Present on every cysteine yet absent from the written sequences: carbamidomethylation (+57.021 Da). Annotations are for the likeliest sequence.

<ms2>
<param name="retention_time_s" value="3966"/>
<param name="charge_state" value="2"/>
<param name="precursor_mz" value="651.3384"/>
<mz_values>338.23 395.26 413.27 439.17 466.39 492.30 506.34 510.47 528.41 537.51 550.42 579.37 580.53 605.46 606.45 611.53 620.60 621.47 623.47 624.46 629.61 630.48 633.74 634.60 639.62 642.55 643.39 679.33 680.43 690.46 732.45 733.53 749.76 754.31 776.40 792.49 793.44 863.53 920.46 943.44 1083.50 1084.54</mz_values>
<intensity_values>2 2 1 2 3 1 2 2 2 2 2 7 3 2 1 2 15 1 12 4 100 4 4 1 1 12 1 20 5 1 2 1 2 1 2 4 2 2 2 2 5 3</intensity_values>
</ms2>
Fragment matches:
510.47 y4
623.47 y5 +I
679.33 b6
792.49 b7 +I
863.53 b8 +A
395.26 b4-H2O
642.55 parent-H2O++
624.46 y5 M+1
680.43 b6 M+1
793.44 b7 M+1
Top hit: LALDLEIATYR plus an aluminium ion in place of three protons (+23.958 Da), site not determined
How sure: medium, 80%
Next best: LALDIEIATYR + an aluminium ion in place of three protons (+23.958 Da) (site open) (very low, 10%)
The sequence fits with Ile and with Leu.
Measured neutral mass: 1300.662 Da

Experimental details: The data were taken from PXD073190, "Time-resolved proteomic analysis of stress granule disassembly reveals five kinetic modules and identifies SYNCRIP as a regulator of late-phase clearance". The origin of the sample is Homo sapiens. The sample: strain: HEK293T; material: stress granule cores (cells); genotype: Halo-FLAG-G3BP1 expression; treatment: sodium arsenite stress then recovery, VL1 UV crosslinking; dose: 300 µM arsenite, 30 min; extract: anti-FLAG immunoprecipitation of G3BP1-proximal proteins. Cleaved with trypsin. Data were collected with CID fragmentation on LTQ Orbitrap. The fragment scans are low resolution (about ±0.5 m/z).